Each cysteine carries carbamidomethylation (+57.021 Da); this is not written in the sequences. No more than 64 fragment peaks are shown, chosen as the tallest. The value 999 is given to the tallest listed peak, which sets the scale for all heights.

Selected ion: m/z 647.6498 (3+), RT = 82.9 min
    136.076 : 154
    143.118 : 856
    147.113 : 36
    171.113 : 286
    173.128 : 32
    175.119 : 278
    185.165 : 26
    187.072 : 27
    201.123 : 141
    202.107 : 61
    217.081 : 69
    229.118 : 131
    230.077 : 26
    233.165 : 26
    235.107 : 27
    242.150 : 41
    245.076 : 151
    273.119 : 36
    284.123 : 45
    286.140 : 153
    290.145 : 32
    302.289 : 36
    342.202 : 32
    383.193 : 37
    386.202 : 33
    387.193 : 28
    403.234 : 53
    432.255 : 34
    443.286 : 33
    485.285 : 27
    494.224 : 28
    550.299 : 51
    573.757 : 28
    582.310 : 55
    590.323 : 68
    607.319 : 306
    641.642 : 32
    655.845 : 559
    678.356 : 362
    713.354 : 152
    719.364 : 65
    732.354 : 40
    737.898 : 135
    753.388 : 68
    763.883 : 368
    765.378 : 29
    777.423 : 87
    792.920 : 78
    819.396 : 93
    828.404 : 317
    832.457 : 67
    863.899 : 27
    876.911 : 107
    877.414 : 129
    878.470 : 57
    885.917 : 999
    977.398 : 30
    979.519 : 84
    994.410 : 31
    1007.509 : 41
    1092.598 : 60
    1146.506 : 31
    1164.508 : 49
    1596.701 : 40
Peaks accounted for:
ion	m/z
y1	175.119
y2	290.145
y4	550.299
y5	607.319
y6	678.356
y7	777.423
y8	878.470
y9	1007.509
y10²⁺	582.310
y11²⁺	655.845
y12²⁺	713.354
y13²⁺	763.883
y14²⁺	828.404
y15²⁺	885.917
b2	171.113
b3	286.140
b10	1164.508
y2-NH3	273.119
y3-NH3	386.202
y14-H2O²⁺	819.396
y15-H2O²⁺	876.911
b10-H2O	1146.506
b10-H2O²⁺	573.757
a2	143.118
precursor-H2O³⁺	641.642
internal-TV-CO	173.128
internal-TV	201.123
internal-TD	217.081
internal-LD	229.118
internal-DE	245.076
y15-H2O²⁺ iso1	877.414
Top candidate: GLDETDFRETVAGFLDR (confident, 99%)
Mass error: +0.0 ppm
Protein: Serine hydroxymethyltransferase (SHMT2, D8LL78)
Residues whose order the peaks leave open: G1-L2, F14-L15

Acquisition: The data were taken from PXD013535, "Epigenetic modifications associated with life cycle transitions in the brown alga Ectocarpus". The sample originates from Ectocarpus siliculosus. Sample details: strain: Ec32; material: histones from isolated nuclei; extract: acid-extracted histones, SDS-PAGE gel band, protease digest. Enzyme used for proteolysis: trypsin. For these measurements the instrument was Q Exactive HF-X and fragmentation was done by HCD.